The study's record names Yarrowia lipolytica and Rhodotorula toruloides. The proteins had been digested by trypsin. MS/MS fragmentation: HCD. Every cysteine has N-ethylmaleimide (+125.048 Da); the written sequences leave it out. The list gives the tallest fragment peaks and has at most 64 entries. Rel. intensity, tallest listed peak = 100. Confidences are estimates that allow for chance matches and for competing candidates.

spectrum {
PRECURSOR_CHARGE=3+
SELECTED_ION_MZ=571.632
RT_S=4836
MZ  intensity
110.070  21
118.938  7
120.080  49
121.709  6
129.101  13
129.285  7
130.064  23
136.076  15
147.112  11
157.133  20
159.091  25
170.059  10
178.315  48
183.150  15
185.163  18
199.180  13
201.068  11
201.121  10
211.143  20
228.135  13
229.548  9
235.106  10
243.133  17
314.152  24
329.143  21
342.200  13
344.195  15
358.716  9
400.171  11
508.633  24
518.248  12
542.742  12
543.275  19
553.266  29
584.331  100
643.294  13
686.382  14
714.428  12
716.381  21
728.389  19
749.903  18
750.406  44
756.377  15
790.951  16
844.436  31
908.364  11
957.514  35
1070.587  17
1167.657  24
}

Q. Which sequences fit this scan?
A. LCGFPLIQTMHVTK
Chance of being right: 99%

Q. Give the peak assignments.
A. imm H (110.07) | imm F (120.08) | y1-H2O (129.10) | y1 (147.11) | a2 (314.15) | y10++ (584.33) | b5 (643.29) | y12++ (686.38) | y6 (716.38) | b6 (756.38) | y7 (844.44) | y8 (957.51) | y9 (1070.59) | y10 (1167.66)

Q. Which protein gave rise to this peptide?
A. Impact family protein (FGENESH: predicted gene_17.123, A0A0K3CP61, Rhodotorula toruloides), residues 159 to 172.